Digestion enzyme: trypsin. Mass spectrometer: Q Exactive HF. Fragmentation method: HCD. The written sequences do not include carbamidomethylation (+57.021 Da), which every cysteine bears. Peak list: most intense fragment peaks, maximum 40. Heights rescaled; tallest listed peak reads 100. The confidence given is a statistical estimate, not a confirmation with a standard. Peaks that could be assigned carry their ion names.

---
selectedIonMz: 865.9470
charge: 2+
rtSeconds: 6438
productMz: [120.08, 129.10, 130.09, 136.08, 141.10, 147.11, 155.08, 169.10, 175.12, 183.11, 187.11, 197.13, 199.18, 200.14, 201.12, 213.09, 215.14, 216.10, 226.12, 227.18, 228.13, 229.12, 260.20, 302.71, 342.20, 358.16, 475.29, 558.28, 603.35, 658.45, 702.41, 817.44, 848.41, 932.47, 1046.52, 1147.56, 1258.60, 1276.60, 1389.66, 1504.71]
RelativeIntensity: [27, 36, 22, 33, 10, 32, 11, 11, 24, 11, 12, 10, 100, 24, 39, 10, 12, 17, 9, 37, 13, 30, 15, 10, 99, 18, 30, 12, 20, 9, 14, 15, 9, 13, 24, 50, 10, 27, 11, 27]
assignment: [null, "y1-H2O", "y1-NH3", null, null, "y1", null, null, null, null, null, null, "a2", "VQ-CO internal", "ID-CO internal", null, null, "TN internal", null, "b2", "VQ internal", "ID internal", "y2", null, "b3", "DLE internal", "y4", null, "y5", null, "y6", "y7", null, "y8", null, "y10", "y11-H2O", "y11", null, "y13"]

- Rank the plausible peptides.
    LIDLETNDDVQSQLK (confidence 99%)

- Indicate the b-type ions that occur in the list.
  b2 and b3.

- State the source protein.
  Small ribosomal subunit protein eS7 (rps-7, Q23312, Caenorhabditis elegans), residues 27 to 41.

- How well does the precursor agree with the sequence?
  The m/z calculates to 865.9440, so the error is +3.5 ppm.